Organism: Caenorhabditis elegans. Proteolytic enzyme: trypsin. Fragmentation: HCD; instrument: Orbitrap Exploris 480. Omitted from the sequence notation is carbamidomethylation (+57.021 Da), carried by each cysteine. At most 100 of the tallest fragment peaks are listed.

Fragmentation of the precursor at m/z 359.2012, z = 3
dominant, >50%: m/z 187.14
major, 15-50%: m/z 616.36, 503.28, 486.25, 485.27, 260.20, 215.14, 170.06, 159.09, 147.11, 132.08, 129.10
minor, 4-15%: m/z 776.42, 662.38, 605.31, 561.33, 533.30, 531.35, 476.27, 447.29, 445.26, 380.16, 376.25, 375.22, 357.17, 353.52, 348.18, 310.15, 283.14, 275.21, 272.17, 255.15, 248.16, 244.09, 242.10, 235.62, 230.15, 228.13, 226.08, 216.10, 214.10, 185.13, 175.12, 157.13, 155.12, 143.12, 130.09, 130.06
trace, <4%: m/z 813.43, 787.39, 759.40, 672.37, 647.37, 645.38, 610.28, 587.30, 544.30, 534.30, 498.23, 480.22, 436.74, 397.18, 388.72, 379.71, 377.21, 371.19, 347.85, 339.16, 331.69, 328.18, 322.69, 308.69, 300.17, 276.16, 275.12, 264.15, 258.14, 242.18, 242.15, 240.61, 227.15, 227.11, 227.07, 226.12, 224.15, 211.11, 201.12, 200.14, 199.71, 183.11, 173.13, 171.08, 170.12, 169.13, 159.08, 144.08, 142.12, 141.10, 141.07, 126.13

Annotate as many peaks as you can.
y1 +K (147.11), y2 +K (275.21), y3 +T (376.25), y4 +A (447.29), y4^2+ (224.15), y5 +N (561.33), y6 +T (662.38), y6^2+ (331.69), y7 +N (776.42), y7^2+ (388.72), y8^2+ +L (445.26), b2 +WL (300.17), y1-H2O (129.10), y1-NH3 (130.09), y5-NH3 (544.30), y6-H2O^2+ (322.69), y7-NH3 (759.40), y7-H2O^2+ (379.71), y8-NH3^2+ (436.74), b3-NH3 (397.18), b4-NH3 (498.23), a2 (272.17), prec-NH3^3+ (353.52), immonium W (159.09)

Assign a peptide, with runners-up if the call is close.
1. WLNTNATKK | 99%